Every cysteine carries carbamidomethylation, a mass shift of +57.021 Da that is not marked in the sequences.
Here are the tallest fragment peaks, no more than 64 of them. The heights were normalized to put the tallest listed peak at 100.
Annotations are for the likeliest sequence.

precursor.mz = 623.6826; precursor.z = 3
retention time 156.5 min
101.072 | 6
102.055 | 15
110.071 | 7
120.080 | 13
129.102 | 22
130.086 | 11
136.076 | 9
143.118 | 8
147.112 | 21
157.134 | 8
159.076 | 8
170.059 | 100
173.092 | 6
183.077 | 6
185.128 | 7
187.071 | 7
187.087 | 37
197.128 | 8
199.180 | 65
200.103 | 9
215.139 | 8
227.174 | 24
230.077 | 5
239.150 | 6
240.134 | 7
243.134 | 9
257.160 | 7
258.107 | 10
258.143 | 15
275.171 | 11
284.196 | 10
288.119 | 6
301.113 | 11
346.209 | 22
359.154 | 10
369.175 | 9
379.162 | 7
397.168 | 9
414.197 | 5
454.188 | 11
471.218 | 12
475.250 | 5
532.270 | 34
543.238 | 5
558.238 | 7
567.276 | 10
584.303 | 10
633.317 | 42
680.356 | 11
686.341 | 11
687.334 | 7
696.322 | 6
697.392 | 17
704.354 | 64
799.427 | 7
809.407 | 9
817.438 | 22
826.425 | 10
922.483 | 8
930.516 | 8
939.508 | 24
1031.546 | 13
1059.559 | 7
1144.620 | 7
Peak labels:
101.072 imm Q
102.055 imm E
129.102 y1-H2O
130.086 y1-NH3
147.112 y1
157.134 int(AL-CO)
159.076 int(TG)
173.092 int(AT)
185.128 int(AL)
187.071 int(GE)
199.180 a2
200.103 int(AQ)
215.139 int(LE-CO)
227.174 b2
230.077 int(DN)
243.134 int(LE)
257.160 y2-H2O
258.107 int(GEA)
258.143 y2-NH3
275.171 y2
284.196 b3
288.119 int(TGE)
301.113 int(DNA)
346.209 y3
359.154 int(ATGE)
414.197 int(IDNA)
475.250 y4
532.270 y5
633.317 y6
680.356 b7-NH3
686.341 y7-H2O
687.334 y7-NH3
697.392 b7
704.354 y7
799.427 y8-H2O
817.438 y8
922.483 b9-NH3
930.516 y9
939.508 b9
1059.559 y10
Candidate peptides:
1) IIGIDNALEIIATGEAQK (99%)
Mods: none; Elemental formula: C82H141N21O28; Calculated mass: 1868.0255 Da; Error: +0.3 ppm; Backbone bonds with an ion: 13 of 17; Observed mass: 1868.026 Da; Stretches of unproven order: I4-A7

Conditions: The digestion used trypsin. The fragmentation method was HCD, and the measurements were made on Q Exactive.